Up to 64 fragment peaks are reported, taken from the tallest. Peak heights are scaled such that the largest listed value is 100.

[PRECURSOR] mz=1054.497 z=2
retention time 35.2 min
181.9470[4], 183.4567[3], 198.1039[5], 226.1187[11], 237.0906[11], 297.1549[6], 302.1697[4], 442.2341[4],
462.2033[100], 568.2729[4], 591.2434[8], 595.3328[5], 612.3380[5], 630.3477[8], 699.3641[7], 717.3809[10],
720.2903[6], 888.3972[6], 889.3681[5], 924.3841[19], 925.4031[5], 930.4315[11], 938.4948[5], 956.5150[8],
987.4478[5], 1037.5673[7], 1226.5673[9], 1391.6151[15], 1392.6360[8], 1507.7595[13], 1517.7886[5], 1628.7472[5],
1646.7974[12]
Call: SLITSGASPAAVTTMEEPQAM(+15.99)
Assignment confidence: 0.90
Alternative assignments: none
Mods: oxidation on M21
Elemental formula: C87H146N22O34S2
Matched intensity: 66%
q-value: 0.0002
From protein: Putative ABC transporter-binding protein (FEAC_27220, A0A0D8FQH5)
Measured neutral mass: 2106.979 Da
Peptide ends: one end was not made by the enzyme
Order taken from the database: S1-A7, P9-A11, V12-M15, P18-Q19, A20-M21
Fragment annotation: 462.20 is y4, 1391.62 is y13, 1646.80 is b17, 237.09 is y2, 226.12 is internal PQ, 717.38 is b8, 630.35 is b7, 591.24 is y5, 956.52 is b11, 699.36 is b8-H2O, 1037.57 is b12-H2O, 720.29 is y6, 297.15 is internal PQA, 938.49 is b11-H2O, 612.34 is b7-H2O, 302.17 is internal ITS

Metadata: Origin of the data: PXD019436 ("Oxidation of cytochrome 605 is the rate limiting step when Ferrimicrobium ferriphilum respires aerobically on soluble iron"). The origin of the sample is Ferrimicrobium acidiphilum DSM 19497. The sample: strain: DSM 19497; material: cells. Protease for the digest: trypsin. Instrument and fragmentation method: Orbitrap Fusion, HCD.